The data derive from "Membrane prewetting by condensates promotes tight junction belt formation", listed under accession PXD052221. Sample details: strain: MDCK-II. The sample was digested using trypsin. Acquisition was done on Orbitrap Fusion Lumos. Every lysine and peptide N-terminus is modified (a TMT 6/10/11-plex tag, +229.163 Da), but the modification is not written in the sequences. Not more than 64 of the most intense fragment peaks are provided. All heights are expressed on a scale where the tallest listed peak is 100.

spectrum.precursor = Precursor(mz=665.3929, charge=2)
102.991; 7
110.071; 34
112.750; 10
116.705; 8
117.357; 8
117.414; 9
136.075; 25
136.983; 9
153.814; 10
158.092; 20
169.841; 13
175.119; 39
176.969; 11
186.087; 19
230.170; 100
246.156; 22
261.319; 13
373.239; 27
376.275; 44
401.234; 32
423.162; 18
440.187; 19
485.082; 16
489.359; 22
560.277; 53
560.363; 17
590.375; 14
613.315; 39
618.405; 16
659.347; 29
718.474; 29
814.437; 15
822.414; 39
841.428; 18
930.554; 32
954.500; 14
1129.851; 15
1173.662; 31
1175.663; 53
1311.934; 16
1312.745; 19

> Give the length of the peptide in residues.
The peptide is 8 residues long.

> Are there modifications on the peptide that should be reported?
No modification to report.

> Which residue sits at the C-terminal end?
K = lysine.

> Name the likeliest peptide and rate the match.
1. GNPDVELK (fairly confident, 95%)

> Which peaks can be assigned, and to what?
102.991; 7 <?>
110.071; 34 <?>
112.750; 10 <?>
116.705; 8 <?>
117.357; 8 <?>
117.414; 9 <?>
136.075; 25 <?>
136.983; 9 <?>
153.814; 10 <?>
158.092; 20 <?>
169.841; 13 <?>
175.119; 39 <?>
176.969; 11 <?>
186.087; 19 <?>
230.170; 100 <intact tag>
246.156; 22 <?>
261.319; 13 <?>
373.239; 27 <a2>
376.275; 44 <y1>
401.234; 32 <b2>
423.162; 18 <?>
440.187; 19 <?>
485.082; 16 <?>
489.359; 22 <y2>
560.277; 53 <?>
560.363; 17 <?>
590.375; 14 <?>
613.315; 39 <b4>
618.405; 16 <y3>
659.347; 29 <?>
718.474; 29 <?>
814.437; 15 <?>
822.414; 39 <?>
841.428; 18 <b6>
930.554; 32 <?>
954.500; 14 <b7>
1129.851; 15 <?>
1173.662; 31 <?>
1175.663; 53 <?>
1311.934; 16 <?>
1312.745; 19 <?>

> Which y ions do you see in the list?
y1, y2 and y3.

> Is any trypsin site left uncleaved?
Missed cleavages: none.

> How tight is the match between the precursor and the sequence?
The calculated m/z comes out at 665.3926, for an error of +0.5 ppm.

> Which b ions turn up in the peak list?
b2, b4, b6 and b7.